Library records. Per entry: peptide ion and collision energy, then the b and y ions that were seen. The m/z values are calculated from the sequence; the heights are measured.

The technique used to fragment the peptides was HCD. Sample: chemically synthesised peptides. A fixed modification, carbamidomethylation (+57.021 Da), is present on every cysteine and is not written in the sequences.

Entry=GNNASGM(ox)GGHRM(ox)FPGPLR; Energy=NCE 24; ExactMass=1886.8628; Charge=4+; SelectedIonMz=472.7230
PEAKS
Mz 172.072 Int 185 (b2)
Mz 175.119 Int 30 (y1)
Mz 270.169 Int 20 (y5 2+)
Mz 286.115 Int 59 (b3)
Mz 357.152 Int 47 (b4)
Mz 385.256 Int 22 (y3)
Mz 414.217 Int 49 (y11 3+)
Mz 442.277 Int 28 (y4)
Mz 463.229 Int 215 (y12 3+)
Mz 482.236 Int 609 (y13 3+)
Mz 511.247 Int 999 (y14 3+)
Mz 534.926 Int 572 (y15 3+)
Mz 539.330 Int 73 (y5)
Mz 572.940 Int 537 (y16 3+)
Mz 620.822 Int 99 (y11 2+)
Mz 722.850 Int 52 (y13 2+)
Mz 766.366 Int 114 (y14 2+)
Mz 801.885 Int 20 (y15 2+)

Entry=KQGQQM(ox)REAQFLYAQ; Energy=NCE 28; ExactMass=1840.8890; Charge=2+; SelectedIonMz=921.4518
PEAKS
Mz 147.076 Int 366 (y1)
Mz 218.114 Int 179 (y2)
Mz 257.161 Int 53 (b2)
Mz 381.177 Int 157 (y3)
Mz 494.261 Int 49 (y4)
Mz 601.291 Int 137 (b10 2+)
Mz 674.825 Int 625 (b11 2+)
Mz 731.367 Int 744 (b12 2+)
Mz 812.899 Int 957 (b13 2+)
Mz 848.417 Int 999 (b14 2+)
Mz 857.404 Int 178 (y14 2+)
Mz 1201.574 Int 92 (b10)

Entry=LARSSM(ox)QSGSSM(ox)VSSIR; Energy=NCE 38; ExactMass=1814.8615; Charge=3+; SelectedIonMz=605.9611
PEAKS
Mz 175.119 Int 304 (y1)
Mz 185.128 Int 72 (b2)
Mz 258.150 Int 16 (b5 2+)
Mz 288.203 Int 91 (y2)
Mz 331.668 Int 88 (b6 2+)
Mz 341.230 Int 91 (b3)
Mz 354.689 Int 58 (y6 2+)
Mz 375.235 Int 196 (y3)
Mz 395.697 Int 77 (b7 2+)
Mz 398.205 Int 59 (y7 2+)
Mz 428.262 Int 54 (b4)
Mz 439.213 Int 75 (b8 2+)
Mz 462.267 Int 999 (y4)
Mz 467.724 Int 60 (b9 2+)
Mz 470.232 Int 22 (y9 2+)
Mz 515.294 Int 208 (b5)
Mz 561.336 Int 773 (y5)
Mz 662.329 Int 508 (b6)
Mz 708.371 Int 158 (y6)
Mz 790.388 Int 171 (b7)
Mz 795.403 Int 151 (y7)
Mz 877.420 Int 105 (b8)
Mz 882.435 Int 101 (y8)
Mz 934.441 Int 77 (b9)
Mz 939.456 Int 236 (y9)
Mz 1026.488 Int 112 (y10)

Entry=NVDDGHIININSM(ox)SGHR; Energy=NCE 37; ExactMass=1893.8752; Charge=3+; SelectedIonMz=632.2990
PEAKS
Mz 175.119 Int 743 (y1)
Mz 214.119 Int 485 (b2)
Mz 228.619 Int 34 (y4 2+)
Mz 302.137 Int 53 (y5 2+)
Mz 312.178 Int 172 (y2)
Mz 319.630 Int 48 (b6 2+)
Mz 329.146 Int 42 (b3)
Mz 345.653 Int 137 (y6 2+)
Mz 369.199 Int 384 (y3)
Mz 376.172 Int 47 (b7 2+)
Mz 402.674 Int 46 (y7 2+)
Mz 432.714 Int 17 (b8 2+)
Mz 444.173 Int 15 (b4)
Mz 456.231 Int 999 (y4)
Mz 459.217 Int 46 (y8 2+)
Mz 489.736 Int 23 (b9 2+)
Mz 501.194 Int 17 (b5)
Mz 572.780 Int 38 (y10 2+)
Mz 603.267 Int 289 (y5)
Mz 638.253 Int 603 (b6)
Mz 690.299 Int 659 (y6)
Mz 697.852 Int 38 (y12 2+)
Mz 720.333 Int 50 (b13 2+)
Mz 751.337 Int 585 (b7)
Mz 783.876 Int 37 (y14 2+)
Mz 804.342 Int 689 (y7)
Mz 841.389 Int 96 (y15 2+)
Mz 864.421 Int 288 (b8)
Mz 917.426 Int 175 (y8)
Mz 978.464 Int 447 (b9)
Mz 1031.469 Int 335 (y9)
Mz 1091.548 Int 201 (b10)
Mz 1144.553 Int 356 (y10)
Mz 1257.637 Int 140 (y11)

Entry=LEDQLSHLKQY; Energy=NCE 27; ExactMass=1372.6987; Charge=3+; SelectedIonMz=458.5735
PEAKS
Mz 182.081 Int 115 (y1)
Mz 243.134 Int 241 (b2)
Mz 310.140 Int 111 (y2)
Mz 344.692 Int 26 (y5 2+)
Mz 358.161 Int 27 (b3)
Mz 388.208 Int 24 (y6 2+)
Mz 438.235 Int 86 (y3)
Mz 444.751 Int 40 (y7 2+)
Mz 486.219 Int 23 (b4)
Mz 508.780 Int 87 (y8 2+)
Mz 551.319 Int 61 (y4)
Mz 566.293 Int 999 (y9 2+)
Mz 596.820 Int 24 (b10 2+)
Mz 599.304 Int 20 (b5)
Mz 630.815 Int 890 (y10 2+)
Mz 688.378 Int 81 (y5)
Mz 775.410 Int 128 (y6)
Mz 823.394 Int 65 (b7)
Mz 888.494 Int 78 (y7)

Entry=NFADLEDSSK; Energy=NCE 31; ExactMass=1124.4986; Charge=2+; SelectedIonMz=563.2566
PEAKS
Mz 147.113 Int 42 (y1)
Mz 262.119 Int 269 (b2)
Mz 321.177 Int 169 (y3)
Mz 333.156 Int 97 (b3)
Mz 436.204 Int 141 (y4)
Mz 448.183 Int 24 (b4)
Mz 506.235 Int 13 (y9 2+)
Mz 565.246 Int 146 (y5)
Mz 678.330 Int 239 (y6)
Mz 793.357 Int 493 (y7)
Mz 864.395 Int 999 (y8)
Mz 1011.463 Int 39 (y9)

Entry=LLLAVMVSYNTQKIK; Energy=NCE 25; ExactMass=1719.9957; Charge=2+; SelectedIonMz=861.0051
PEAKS
Mz 147.113 Int 271 (y1)
Mz 227.175 Int 270 (b2)
Mz 260.197 Int 110 (y2)
Mz 340.259 Int 411 (b3)
Mz 388.292 Int 78 (y3)
Mz 411.297 Int 421 (b4)
Mz 510.365 Int 381 (b5)
Mz 641.405 Int 277 (b6)
Mz 691.379 Int 372 (y12 2+)
Mz 747.921 Int 656 (y13 2+)
Mz 894.504 Int 273 (y7)
Mz 981.536 Int 999 (y8)
Mz 1080.605 Int 778 (y9)
Mz 1211.645 Int 990 (y10)
Mz 1310.714 Int 307 (y11)

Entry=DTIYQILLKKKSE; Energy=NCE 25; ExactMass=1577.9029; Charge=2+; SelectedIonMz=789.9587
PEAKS
Mz 148.060 Int 120 (y1)
Mz 217.082 Int 78 (b2)
Mz 235.092 Int 71 (y2)
Mz 330.166 Int 264 (b3)
Mz 363.187 Int 213 (y3)
Mz 491.282 Int 258 (y4)
Mz 493.229 Int 119 (b4)
Mz 543.848 Int 58 (y9 2+)
Mz 619.377 Int 238 (y5)
Mz 621.288 Int 138 (b5)
Mz 625.379 Int 389 (y10 2+)
Mz 672.916 Int 999 (b11 2+)
Mz 681.921 Int 190 (y11 2+)
Mz 716.432 Int 229 (b12 2+)
Mz 732.445 Int 454 (y12 2+)
Mz 732.461 Int 454 (y6)
Mz 734.372 Int 271 (b6)
Mz 845.545 Int 259 (y7)
Mz 847.456 Int 112 (b7)
Mz 958.630 Int 206 (y8)
Mz 960.540 Int 71 (b8)
Mz 1086.688 Int 170 (y9)
Mz 1216.730 Int 144 (b10)
Mz 1249.751 Int 96 (y10)

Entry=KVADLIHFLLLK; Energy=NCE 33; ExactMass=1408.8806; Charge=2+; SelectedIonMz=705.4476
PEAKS
Mz 147.113 Int 515 (y1)
Mz 228.171 Int 238 (b2)
Mz 260.197 Int 491 (y2)
Mz 299.208 Int 157 (b3)
Mz 373.281 Int 263 (y3)
Mz 385.750 Int 34 (y6 2+)
Mz 389.235 Int 179 (b7 2+)
Mz 414.235 Int 235 (b4)
Mz 462.769 Int 520 (b8 2+)
Mz 486.365 Int 175 (y4)
Mz 498.834 Int 36 (y8 2+)
Mz 519.311 Int 757 (b9 2+)
Mz 527.319 Int 159 (b5)
Mz 575.853 Int 670 (b10 2+)
Mz 591.866 Int 421 (y10 2+)
Mz 632.395 Int 149 (b11 2+)
Mz 633.433 Int 267 (y5)
Mz 640.403 Int 190 (b6)
Mz 641.400 Int 324 (y11 2+)
Mz 770.492 Int 589 (y6)
Mz 777.462 Int 215 (b7)
Mz 883.576 Int 333 (y7)
Mz 924.530 Int 224 (b8)
Mz 996.660 Int 301 (y8)
Mz 1037.614 Int 342 (b9)
Mz 1111.687 Int 299 (y9)
Mz 1150.698 Int 359 (b10)
Mz 1182.724 Int 999 (y10)
Mz 1263.782 Int 206 (b11)
Mz 1281.793 Int 317 (y11)

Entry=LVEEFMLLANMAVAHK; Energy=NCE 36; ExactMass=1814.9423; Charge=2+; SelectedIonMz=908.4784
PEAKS
Mz 147.113 Int 165 (y1)
Mz 213.160 Int 952 (b2)
Mz 284.172 Int 864 (y2)
Mz 342.202 Int 419 (b3)
Mz 355.209 Int 918 (y3)
Mz 454.277 Int 612 (y4)
Mz 471.245 Int 455 (b4)
Mz 525.314 Int 169 (y5)
Mz 618.313 Int 139 (b5)
Mz 656.355 Int 175 (y6)
Mz 770.398 Int 430 (y7)
Mz 841.435 Int 999 (y8)
Mz 954.519 Int 691 (y9)
Mz 1067.603 Int 554 (y10)
Mz 1198.644 Int 428 (y11)
Mz 1474.755 Int 186 (y13)

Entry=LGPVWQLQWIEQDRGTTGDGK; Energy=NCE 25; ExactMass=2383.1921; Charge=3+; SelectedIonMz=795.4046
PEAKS
Mz 147.113 Int 67 (y1)
Mz 171.113 Int 48 (b2)
Mz 204.134 Int 149 (y2)
Mz 268.166 Int 94 (b3)
Mz 367.234 Int 155 (b4)
Mz 376.183 Int 35 (y4)
Mz 553.313 Int 138 (b5)
Mz 638.810 Int 47 (y12 2+)
Mz 681.372 Int 45 (b6)
Mz 731.850 Int 143 (y13 2+)
Mz 791.401 Int 64 (y8)
Mz 852.421 Int 429 (y15 2+)
Mz 916.450 Int 523 (y16 2+)
Mz 1009.490 Int 999 (y17 2+)
Mz 1059.024 Int 149 (y18 2+)
Mz 1091.040 Int 80 (b19 2+)
Mz 1107.551 Int 103 (y19 2+)
Mz 1136.061 Int 75 (y20 2+)